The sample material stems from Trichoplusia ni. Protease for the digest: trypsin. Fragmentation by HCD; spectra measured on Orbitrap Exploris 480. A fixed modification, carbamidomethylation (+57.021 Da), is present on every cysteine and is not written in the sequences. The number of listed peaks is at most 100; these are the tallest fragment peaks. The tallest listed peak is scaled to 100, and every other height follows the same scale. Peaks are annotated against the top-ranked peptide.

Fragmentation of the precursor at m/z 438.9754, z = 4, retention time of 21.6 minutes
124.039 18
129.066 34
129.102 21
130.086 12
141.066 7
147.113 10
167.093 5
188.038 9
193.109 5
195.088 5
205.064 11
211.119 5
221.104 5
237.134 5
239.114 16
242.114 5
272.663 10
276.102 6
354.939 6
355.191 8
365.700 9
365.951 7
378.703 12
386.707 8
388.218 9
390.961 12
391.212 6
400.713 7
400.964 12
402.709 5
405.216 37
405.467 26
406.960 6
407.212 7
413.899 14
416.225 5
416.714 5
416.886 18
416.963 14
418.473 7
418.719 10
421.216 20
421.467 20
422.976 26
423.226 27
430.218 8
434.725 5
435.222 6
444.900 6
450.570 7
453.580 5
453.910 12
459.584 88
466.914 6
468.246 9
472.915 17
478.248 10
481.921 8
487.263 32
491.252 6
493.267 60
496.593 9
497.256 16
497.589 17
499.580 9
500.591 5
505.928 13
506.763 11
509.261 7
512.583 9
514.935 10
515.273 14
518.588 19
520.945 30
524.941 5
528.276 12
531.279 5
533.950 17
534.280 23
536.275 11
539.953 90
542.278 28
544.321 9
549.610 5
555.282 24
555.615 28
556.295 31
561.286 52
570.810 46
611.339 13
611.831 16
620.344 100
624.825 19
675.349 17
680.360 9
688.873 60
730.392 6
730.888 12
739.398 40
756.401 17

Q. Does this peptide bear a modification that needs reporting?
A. Yes, this peptide has oxidation on M3.

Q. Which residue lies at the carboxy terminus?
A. Lysine, K.

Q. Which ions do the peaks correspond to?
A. 147.113 (y1 +K), 388.218 (y4 +PGS), 544.321 (y5 +R), 272.663 (y5++), 756.401 (y7 +PD), 378.703 (y7++), 570.810 (y10++ +VRE), 620.344 (y11++ +V), 413.899 (y11+++), 688.873 (y12++ +H), 459.584 (y12+++), 739.398 (y13++ +T), 493.267 (y13+++), 542.278 (y14+++ +M[+15.9949]), 406.960 (y14++++), 561.286 (y15+++ +G), 421.216 (y15++++), 129.066 (b2 +AG), 276.102 (b3 +M[+15.9949]), 434.725 (b8++), 129.102 (y1-H2O), 130.086 (y1-NH3), 611.339 (y11-H2O++), 611.831 (y11-NH3++), 680.360 (y12-NH3++), 730.392 (y13-H2O++), 730.888 (y13-NH3++), 422.976 (parent-CH4SO++++), 242.114 (int PGS), 407.212 (y14++++ isotope), 421.467 (y15++++ isotope), 423.226 (parent-CH4SO++++ isotope)

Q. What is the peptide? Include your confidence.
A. AGM[+15.9949]THVVREPDRPGSK (near certain, 99%)